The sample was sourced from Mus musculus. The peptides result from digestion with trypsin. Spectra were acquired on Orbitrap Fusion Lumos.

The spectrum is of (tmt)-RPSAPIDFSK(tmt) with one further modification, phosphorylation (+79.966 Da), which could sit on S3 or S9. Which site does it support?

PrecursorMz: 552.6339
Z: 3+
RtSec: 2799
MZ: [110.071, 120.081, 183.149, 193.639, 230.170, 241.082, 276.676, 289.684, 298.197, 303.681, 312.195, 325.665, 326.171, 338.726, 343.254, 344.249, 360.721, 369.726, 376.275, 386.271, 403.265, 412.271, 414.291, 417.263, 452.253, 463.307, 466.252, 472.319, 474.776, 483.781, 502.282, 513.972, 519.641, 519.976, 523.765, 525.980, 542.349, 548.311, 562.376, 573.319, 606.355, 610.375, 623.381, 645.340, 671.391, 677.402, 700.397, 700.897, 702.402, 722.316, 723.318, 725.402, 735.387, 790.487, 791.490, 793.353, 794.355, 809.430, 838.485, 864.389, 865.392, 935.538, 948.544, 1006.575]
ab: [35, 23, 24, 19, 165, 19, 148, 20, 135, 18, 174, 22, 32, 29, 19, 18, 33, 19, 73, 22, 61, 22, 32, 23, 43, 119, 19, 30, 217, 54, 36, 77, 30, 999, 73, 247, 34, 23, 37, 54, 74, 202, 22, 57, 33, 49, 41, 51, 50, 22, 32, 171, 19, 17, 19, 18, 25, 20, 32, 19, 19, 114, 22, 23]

Agreement with y2 at 463.307, y3 at 610.375 and y4 at 725.402 is found for S3 but not for S9. Site = S3; peptide = (tmt)-RPS(ph)APIDFSK(tmt).

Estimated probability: 99%
Peak labels:
imm(F)	120.081
b1^2	193.639
cleaved tag	230.170
b3-H3PO4^2	276.676
b4-H3PO4^2	312.195
b3^2	325.665
int. PID	326.171
b5-H3PO4^2	360.721
y1	376.275
b1	386.271
b6-H3PO4^2	417.263
y2	463.307
b6^2	466.252
b7-H3PO4^2	474.776
parent-H3PO4^3	519.976
b7^2	523.765
b8-H3PO4^2	548.311
y3	610.375
b4-H3PO4	623.381
y4	725.402
y5	838.485
y6	935.538
b7-H3PO4	948.544
y7	1006.575